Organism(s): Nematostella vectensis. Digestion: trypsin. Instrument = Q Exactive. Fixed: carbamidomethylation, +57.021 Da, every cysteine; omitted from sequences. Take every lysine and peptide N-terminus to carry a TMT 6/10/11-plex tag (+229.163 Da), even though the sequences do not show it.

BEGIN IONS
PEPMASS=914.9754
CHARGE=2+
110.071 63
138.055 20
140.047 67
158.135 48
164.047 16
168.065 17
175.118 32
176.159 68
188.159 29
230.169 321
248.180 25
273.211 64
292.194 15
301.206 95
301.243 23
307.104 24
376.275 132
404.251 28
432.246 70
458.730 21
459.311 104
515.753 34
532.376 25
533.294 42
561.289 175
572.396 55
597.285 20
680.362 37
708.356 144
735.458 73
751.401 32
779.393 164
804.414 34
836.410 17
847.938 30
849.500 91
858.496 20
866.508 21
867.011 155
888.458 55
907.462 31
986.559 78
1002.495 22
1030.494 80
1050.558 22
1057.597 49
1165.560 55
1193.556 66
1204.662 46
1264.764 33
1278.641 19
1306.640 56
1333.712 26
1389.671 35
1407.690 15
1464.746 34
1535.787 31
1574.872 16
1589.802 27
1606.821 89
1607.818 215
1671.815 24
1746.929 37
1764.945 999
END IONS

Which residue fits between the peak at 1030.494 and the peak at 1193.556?
That is a gap of 163.062, so it matches tyrosine (Y) (residue mass 163.063).

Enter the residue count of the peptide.
It contains 11 residues.

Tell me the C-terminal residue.
Lysine, K.

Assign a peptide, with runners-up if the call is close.
AMEFAHNYLM[+15.9949]K
Estimated probability: 0.99
Close rivals: none found

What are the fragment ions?
immonium H (110.071) | cleaved tag (230.169) | a1 (273.211) | b1 (301.206) | y1 (376.275) | a2 (404.251) | b2 (432.246) | b6++ (458.730) | y2-CH4SO (459.311) | b7++ (515.753) | a3 (533.294) | b3 (561.289) | y3-CH4SO (572.396) | b8++ (597.285) | a4 (680.362) | b4 (708.356) | y4-CH4SO (735.458) | a5 (751.401) | b5 (779.393) | y5-CH4SO (849.500) | y6-CH4SO (986.559) | a7 (1002.495) | b7 (1030.494) | y6 (1050.558) | y7-CH4SO (1057.597) | a8 (1165.560) | b8 (1193.556) | y8-CH4SO (1204.662) | a9 (1278.641) | b9 (1306.640) | y9-CH4SO (1333.712) | b10-CH4SO (1389.671) | y10-CH4SO (1464.746)

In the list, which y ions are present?
y1 and y6.

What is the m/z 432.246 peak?
That's b2 at m/z 432.246, in other words the first 2 residues (AM), charge 1+.